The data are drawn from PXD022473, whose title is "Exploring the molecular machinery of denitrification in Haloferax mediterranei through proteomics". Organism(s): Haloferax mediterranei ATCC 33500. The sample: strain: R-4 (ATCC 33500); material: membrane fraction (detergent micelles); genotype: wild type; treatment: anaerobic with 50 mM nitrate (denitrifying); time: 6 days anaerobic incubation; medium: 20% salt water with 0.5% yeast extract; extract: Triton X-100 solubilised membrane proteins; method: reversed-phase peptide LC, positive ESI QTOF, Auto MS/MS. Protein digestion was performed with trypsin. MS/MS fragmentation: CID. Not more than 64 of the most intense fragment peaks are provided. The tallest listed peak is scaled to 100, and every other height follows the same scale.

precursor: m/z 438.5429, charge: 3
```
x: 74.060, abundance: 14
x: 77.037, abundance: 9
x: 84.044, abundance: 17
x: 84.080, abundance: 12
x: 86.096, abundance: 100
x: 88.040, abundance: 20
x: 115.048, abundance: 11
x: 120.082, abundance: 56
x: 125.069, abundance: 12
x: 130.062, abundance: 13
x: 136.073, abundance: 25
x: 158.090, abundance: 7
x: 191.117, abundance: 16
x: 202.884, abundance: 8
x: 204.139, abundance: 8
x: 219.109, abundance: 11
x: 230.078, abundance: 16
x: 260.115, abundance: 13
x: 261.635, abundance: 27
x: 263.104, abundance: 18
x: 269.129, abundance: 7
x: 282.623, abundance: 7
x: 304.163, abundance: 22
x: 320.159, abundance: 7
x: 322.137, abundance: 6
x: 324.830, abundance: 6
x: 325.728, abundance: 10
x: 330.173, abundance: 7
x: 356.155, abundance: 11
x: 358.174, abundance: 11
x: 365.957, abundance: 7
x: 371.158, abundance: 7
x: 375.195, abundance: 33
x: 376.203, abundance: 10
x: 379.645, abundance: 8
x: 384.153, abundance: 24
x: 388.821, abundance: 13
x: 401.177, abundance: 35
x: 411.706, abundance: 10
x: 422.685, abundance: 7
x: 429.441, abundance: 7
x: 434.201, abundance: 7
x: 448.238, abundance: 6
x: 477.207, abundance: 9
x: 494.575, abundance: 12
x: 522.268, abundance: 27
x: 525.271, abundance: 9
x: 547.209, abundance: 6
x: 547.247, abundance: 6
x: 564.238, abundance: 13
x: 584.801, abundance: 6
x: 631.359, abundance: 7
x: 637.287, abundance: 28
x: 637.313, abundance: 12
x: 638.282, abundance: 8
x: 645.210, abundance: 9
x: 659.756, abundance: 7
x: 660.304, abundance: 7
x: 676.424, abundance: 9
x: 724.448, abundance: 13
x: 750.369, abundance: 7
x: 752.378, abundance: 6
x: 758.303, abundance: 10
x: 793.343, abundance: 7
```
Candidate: DNK[Carbamyl]YLDFAER (prob. 80%) or [Carbamyl]-DNKYLDFAER (prob. 10%)
Same sequence; the site is what is uncertain.
Protein: A-type ATP synthase subunit B (atpB, I3R1D2) | Protein positions: 401-410 | Organism: Haloferax mediterranei | Precursor neutral mass: 1312.607 Da
Peak labels, assuming the first: 84.044 = immonium E-H2O | 86.096 = immonium L/I | 88.040 = a1 | 120.082 = immonium F | 136.073 = immonium Y | 158.090 = y1-NH3 | 191.117 = internal FA-CO | 219.109 = internal FA | 230.078 = b2 | 261.635 = y4(2+) | 282.623 = b4(2+) | 304.163 = y2 | 358.174 = y3-NH3 | 375.195 = y3 | 384.153 = b3-NH3 | 401.177 = b3 | 522.268 = y4 | 547.209 = b4-NH3 | 564.238 = b4 | 637.287 = y5 | 660.304 = b5-NH3 | 750.369 = y6